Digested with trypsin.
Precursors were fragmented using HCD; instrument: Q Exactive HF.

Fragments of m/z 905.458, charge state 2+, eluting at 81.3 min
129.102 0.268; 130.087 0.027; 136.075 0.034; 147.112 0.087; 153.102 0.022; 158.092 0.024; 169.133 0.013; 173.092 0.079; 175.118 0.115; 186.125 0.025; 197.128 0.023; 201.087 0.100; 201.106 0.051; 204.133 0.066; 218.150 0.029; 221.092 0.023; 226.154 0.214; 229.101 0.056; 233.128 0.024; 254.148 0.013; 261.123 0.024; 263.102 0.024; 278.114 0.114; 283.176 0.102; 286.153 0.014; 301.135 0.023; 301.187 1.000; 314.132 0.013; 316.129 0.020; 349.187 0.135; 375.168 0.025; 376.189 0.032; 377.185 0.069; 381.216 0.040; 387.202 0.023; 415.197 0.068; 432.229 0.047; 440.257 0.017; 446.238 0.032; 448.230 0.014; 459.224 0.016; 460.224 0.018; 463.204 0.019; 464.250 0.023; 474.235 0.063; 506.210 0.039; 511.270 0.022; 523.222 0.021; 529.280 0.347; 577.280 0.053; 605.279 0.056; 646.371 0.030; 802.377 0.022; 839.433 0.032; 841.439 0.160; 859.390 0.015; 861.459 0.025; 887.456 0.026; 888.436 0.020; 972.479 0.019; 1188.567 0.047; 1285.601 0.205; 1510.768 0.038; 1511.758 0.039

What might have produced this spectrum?
AEVPKPSEGIEYTYAR
Confidence: 99%
Could also be: n/a

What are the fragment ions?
{"y1": 175.118, "y6": 802.377, "y8": 972.479, "y10": 1188.567, "y11": 1285.601, "y13": 1510.768, "b2": 201.087, "b9(2+)": 448.230, "y1-NH3": 158.092, "a2": 173.092, "imm Y": 136.075}

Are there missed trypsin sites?
Zero.

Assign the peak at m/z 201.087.
The peak at m/z 201.087 belongs to b2, i.e. the first 2 residues (AE), charge 1+.

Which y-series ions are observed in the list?
y1, y6, y8, y10, y11 and y13.